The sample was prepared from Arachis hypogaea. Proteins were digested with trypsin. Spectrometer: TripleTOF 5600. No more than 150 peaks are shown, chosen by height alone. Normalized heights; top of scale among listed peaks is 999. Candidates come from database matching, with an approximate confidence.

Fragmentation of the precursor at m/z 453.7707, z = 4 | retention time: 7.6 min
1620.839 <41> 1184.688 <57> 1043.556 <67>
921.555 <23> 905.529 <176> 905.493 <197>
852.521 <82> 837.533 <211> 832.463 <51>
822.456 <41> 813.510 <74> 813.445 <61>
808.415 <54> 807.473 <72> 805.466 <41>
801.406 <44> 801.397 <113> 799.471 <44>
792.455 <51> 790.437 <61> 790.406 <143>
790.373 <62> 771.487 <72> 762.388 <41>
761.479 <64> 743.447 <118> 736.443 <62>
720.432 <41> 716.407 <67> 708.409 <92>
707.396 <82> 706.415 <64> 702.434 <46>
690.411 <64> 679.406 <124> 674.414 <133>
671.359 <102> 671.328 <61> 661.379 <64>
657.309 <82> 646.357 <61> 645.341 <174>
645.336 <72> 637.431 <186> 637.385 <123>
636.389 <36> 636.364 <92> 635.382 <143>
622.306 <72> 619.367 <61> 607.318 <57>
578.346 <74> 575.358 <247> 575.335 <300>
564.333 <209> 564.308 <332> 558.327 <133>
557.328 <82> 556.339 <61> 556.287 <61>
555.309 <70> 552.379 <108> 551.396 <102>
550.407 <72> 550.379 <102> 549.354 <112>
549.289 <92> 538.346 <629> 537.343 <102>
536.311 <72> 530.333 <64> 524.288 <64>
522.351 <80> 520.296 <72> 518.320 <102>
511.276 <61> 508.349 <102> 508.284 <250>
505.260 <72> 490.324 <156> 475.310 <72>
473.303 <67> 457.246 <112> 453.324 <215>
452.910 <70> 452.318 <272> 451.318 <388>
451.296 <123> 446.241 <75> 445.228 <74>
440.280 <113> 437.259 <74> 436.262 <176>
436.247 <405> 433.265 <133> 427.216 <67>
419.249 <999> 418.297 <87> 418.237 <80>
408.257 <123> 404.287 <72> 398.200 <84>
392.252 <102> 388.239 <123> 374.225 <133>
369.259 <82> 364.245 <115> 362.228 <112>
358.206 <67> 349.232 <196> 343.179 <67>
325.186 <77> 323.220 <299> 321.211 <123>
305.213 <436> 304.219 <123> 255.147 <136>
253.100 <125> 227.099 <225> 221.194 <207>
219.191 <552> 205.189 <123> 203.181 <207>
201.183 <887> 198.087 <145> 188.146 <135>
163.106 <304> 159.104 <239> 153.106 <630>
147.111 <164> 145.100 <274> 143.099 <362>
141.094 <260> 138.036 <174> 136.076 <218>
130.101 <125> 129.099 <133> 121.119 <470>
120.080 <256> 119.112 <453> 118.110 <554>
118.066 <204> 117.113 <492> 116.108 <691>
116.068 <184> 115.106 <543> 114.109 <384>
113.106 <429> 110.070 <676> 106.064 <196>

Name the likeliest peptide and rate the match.
(+304.21)-NVGVSAQSQVSK(+304.21) [0.99]

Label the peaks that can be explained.
  113.106 tag reporter
  114.109 tag reporter
  115.106 tag reporter
  116.108 tag reporter
  117.113 tag reporter
  118.110 tag reporter
  119.112 tag reporter
  121.119 tag reporter
  305.213 intact tag
  418.237 y5-NH3++
  419.249 b1+
  451.318 y1+
  490.324 a2+
  518.320 b2+
  538.346 y2+
  557.328 b3-H2O+
  558.327 b3-NH3+
  575.335 b3+
  637.431 y3+
  674.414 b4+
  743.447 b5-H2O+
  852.521 y5+

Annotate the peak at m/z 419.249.
The peak at m/z 419.249 is assigned to b1+, which represents the first residue (N), charge 1+.